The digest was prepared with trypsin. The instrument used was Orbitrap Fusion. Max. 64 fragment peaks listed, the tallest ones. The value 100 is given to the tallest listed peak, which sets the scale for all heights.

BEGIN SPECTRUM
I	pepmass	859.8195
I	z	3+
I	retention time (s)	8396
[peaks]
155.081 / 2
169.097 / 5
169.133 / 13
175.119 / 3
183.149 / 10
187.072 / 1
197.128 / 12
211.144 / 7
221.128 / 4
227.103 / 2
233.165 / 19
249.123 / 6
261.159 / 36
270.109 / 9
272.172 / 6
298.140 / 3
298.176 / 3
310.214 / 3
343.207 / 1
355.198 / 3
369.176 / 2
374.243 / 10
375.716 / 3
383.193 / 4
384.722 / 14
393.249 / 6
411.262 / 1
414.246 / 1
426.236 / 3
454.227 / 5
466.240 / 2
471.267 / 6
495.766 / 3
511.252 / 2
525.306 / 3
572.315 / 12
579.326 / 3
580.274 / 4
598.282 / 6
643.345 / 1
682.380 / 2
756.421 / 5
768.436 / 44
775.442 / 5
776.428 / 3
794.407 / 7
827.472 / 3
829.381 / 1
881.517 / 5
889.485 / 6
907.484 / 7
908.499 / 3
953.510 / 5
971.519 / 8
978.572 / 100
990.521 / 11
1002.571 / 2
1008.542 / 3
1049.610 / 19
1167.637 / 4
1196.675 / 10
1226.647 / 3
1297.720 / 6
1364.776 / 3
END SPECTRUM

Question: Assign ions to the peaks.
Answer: 175.119 y1; 272.172 y2; 343.207 y3; 414.246 y4; 471.267 y5; 572.315 y6; 768.436 y8; 384.722 y8^2; 881.517 y9; 978.572 y10; 1049.610 y11; 525.306 y11^2; 1196.675 y12; 1297.720 y13; 261.159 b2; 374.243 b3; 643.345 b6; 756.421 b7; 827.472 b8; 971.519 b10; 1167.637 b12; 375.716 y8-H2O^2; 953.510 b10-H2O; 233.165 a2; 155.081 PG internal; 169.097 AP internal; 169.133 PV-CO internal; 183.149 LP-CO internal; 197.128 PV internal; 211.144 LP internal; 221.128 TF-CO internal; 249.123 TF internal; 270.109 PGD internal; 298.176 PVT internal; 310.214 PVL internal; 355.198 PVTG internal; 383.193 LPGD internal; 411.262 PVLT internal; 426.236 PVTGA internal; 454.227 PGDLA internal; 511.252 PGDLAG internal

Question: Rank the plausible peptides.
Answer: FLLPGDLAGSPVLTFAPLPVTGAAPR
How sure: near certain, 99%
Alternative assignments: none close